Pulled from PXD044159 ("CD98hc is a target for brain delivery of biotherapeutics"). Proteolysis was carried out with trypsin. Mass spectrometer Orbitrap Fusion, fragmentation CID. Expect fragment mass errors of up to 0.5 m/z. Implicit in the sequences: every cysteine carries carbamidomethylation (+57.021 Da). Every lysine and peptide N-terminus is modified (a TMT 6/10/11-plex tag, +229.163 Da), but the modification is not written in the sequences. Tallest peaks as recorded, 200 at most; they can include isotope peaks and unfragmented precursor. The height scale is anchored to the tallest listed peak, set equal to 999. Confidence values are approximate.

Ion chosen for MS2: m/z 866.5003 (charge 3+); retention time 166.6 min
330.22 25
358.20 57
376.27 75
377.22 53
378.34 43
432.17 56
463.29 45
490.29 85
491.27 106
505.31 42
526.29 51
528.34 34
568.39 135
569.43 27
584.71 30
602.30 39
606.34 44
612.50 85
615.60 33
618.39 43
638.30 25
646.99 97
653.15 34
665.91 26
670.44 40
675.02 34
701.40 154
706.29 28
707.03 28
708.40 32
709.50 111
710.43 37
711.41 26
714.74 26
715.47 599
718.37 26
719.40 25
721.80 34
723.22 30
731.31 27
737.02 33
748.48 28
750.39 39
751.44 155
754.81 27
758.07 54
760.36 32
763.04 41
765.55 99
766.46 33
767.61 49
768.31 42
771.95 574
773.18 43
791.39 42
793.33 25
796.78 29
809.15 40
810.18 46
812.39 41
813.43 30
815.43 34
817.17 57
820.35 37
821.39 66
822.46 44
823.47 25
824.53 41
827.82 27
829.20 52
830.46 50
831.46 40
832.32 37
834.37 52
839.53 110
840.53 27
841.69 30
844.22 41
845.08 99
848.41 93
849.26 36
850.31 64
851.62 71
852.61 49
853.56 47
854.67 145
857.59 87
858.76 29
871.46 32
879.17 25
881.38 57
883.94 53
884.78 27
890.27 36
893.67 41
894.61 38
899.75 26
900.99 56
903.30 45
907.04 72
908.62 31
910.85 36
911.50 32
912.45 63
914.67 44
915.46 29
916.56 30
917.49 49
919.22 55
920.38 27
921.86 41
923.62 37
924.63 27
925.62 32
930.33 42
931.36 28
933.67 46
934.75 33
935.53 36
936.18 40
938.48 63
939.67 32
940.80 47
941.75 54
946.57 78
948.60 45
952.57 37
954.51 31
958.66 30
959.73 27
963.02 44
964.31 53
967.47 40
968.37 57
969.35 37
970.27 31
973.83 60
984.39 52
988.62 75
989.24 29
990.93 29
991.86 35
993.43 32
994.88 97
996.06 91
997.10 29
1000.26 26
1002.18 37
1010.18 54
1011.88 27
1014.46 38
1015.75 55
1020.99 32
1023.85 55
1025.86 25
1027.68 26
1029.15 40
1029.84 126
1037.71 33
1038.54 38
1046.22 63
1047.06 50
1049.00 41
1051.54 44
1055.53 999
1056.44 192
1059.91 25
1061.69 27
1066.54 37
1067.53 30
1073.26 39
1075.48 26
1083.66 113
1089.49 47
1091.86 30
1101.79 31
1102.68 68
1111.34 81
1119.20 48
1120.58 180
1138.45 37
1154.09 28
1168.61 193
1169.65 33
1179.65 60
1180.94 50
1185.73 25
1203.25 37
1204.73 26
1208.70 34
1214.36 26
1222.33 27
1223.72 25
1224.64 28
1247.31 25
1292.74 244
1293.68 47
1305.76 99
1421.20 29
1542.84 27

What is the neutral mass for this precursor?
The expression (m/z − 1.00728) × 3 evaluates to 2596.479 Da.

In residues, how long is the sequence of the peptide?
22 residues long.

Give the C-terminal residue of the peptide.
Arginine, written R.

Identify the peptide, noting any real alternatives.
{"QPIPSEGLQLHLPQVLADAVSR": "90%"}

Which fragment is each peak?
- b1, 358.20
- b3, 568.39
- b3 iso1, 569.43
- y6, 618.39
- b10²⁺, 646.99
- y13-NH3²⁺ or y13-H2O²⁺, 701.40
- b11²⁺, 715.47
- b12²⁺, 771.95
- b7, 938.48
- b7 iso1, 939.67
- y10, 1055.53
- y10 iso1, 1056.44
- b18²⁺, 1083.66
- y21²⁺, 1120.58
- y11 or b20²⁺, 1168.61
- b9, 1179.65
- b10, 1292.74
- b10 iso1, 1293.68
- y12, 1305.76
- b12, 1542.84

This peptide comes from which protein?
Double-stranded RNA-specific editase 1 (ADARB1, P78563), residues 308 to 329.

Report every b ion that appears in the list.
b1, b3, b7, b9, b10, b11, b12 and b18.